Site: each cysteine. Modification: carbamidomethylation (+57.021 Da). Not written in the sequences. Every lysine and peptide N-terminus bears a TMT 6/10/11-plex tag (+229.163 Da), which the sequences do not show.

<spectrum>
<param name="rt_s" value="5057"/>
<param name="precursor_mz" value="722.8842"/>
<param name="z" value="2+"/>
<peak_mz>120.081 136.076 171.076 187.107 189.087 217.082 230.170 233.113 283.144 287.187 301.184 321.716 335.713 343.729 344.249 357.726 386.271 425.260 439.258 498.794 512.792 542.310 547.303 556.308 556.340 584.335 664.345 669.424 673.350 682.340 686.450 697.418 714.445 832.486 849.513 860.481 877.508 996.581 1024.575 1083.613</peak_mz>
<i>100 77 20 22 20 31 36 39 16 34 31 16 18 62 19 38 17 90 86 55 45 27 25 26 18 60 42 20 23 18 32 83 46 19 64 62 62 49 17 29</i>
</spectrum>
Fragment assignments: 233.113 = y2 +DV, 386.271 = b1 +R, 714.445 = b4 +NTL, 877.508 = b5 +Y, 439.258 = b5²⁺, 1024.575 = b6 +F, 512.792 = b6²⁺, 556.308 = b7²⁺ +S, 664.345 = b9²⁺ +TD, 584.335 = b3-NH3, 697.418 = b4-NH3, 860.481 = b5-NH3, 547.303 = b7-H2O²⁺, 686.450 = a4, 849.513 = a5, 996.581 = a6, 171.076 = internal-ST-H2O, 189.087 = internal-ST, 217.082 = internal-TD, 120.081 = imm. F, 136.076 = imm. Y, 230.170 = intact tag
Peptide candidates:
* RNTLYFSTDV (prob. 0.99)
PTMs: only the fixed ones | Formula: C62[13C]4H102N15[15N]O20 | Monoisotopic mass: 1443.7561 Da | Precursor mass error: -1.5 ppm | Cleavages seen: 7 of 9 | Protein: Active breakpoint cluster region-related protein (Abr, Q5SSL4) | Species: Mus musculus | Observed mass: 1443.754 Da

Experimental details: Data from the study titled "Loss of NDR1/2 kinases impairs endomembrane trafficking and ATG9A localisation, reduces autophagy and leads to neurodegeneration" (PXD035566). Biological source: Mus musculus. Experimental condition: strain: C57BL/6J background; material: hippocampus; time: postnatal day 20; extract: total proteome (phospho-enrichment flow-through), high-pH reversed-phase fraction; tmt mix: 5 control and 5 Ndr1/2 double knockout hippocampi; fraction: high-pH fraction 4. The sample was digested using trypsin. Setup: Orbitrap Eclipse, HCD.